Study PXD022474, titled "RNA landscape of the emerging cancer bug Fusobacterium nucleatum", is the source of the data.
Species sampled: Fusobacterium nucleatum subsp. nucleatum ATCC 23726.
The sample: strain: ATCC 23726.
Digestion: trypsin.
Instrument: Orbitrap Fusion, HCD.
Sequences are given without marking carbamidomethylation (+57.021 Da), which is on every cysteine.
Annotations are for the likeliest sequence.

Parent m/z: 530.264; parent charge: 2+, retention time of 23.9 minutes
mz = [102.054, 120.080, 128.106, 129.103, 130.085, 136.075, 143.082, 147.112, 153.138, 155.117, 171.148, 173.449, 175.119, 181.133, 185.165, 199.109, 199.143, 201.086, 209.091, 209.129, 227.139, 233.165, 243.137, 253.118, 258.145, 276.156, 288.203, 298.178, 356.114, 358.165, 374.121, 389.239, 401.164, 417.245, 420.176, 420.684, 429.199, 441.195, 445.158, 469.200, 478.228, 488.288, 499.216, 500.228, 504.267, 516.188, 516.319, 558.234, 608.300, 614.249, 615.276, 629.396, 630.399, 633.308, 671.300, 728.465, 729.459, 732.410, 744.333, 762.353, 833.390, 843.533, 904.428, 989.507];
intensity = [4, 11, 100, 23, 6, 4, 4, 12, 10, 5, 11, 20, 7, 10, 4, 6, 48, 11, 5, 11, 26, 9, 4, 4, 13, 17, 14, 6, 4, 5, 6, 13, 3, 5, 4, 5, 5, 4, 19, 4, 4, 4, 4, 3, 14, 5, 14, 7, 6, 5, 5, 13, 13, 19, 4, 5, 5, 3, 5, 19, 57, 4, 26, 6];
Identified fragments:
mz,ion
147.112,y1 +K
276.156,y2 +E
389.239,y3 +I
504.267,y4 +D
633.308,y5 +E
762.353,y6 +E
833.390,y7 +A
904.428,y8 +A
227.139,b2 +[Acetyl]-LA
298.178,b3 +A
129.103,y1-H2O
130.085,y1-NH3
258.145,y2-H2O
744.333,y6-H2O
209.129,b2-H2O
128.106,a1
199.143,a2
143.082,int(AA)
201.086,int(AE)
243.137,int(IE)
374.121,int(EED)
401.164,int(AAEE)
445.158,int(AEED)
102.054,imm E
Peptide call: [Acetyl]-LAAEEDIEK
Conf.: 0.85
Modified residues: acetylation on the N-terminus | Elemental formula: C45H74N10O19 | Explained intensity: 64% | Backbone bonds with an ion: 8 of 8 | Protein match: Cell division protein FtsZ (ftsZ, D5RBA6) | Taxon: Fusobacterium nucleatum | Measured neutral mass: 1058.513 Da